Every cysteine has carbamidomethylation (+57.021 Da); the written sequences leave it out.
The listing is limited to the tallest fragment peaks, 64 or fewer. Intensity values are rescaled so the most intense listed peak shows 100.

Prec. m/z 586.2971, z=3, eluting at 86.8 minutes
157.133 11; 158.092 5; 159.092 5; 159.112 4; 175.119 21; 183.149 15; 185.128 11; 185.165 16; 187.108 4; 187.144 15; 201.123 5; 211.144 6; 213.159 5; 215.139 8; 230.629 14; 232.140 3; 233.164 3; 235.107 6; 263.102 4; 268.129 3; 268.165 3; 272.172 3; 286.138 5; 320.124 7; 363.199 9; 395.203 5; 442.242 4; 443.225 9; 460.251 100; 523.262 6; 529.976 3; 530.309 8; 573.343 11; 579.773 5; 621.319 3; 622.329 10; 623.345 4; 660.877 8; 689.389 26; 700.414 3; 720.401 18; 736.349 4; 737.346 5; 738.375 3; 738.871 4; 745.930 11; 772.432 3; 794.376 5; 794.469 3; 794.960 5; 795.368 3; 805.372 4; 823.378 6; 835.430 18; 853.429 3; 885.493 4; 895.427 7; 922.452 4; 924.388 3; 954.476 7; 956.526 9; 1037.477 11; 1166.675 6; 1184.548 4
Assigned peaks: y1-NH3 = 158.092, internal-SV-CO = 159.112, y1 = 175.119, internal-LP-CO = 183.149, internal-SV = 187.108, internal-LP = 211.144, y4^2+ = 230.629, internal-DF-CO = 235.107, internal-DF = 263.102, internal-PST-H2O = 268.129, internal-PST = 286.138, y3 = 363.199, y4-H2O = 442.242, y4-NH3 = 443.225, y4 = 460.251, y6 = 720.401, b6 = 736.349, b7-H2O = 805.372, b7 = 823.378, y7 = 835.430, b8 = 922.452, b9 = 1037.477, b10 = 1184.548
Proposed sequence: IKESDYSVDFLPSTR
Match confidence: 99%
Mods: none | Elemental formula: C78H121N19O27 | Calculated mass: 1755.8679 Da | Bond coverage: 8 of 14 | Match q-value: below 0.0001 | Organism: Ruegeria pomeroyi | Measured neutral mass: 1755.869 Da | Order taken from the database: I1-Y6, S13-T14

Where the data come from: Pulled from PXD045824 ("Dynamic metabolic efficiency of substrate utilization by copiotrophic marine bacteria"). Species listed for the study: Alteromonas macleodii and Ruegeria pomeroyi DSS-3. Recorded for this sample: strain: DSS-3; material: cells; medium: glucose + acetate. The proteins underwent trypsin digestion. These spectra were measured on Orbitrap Fusion.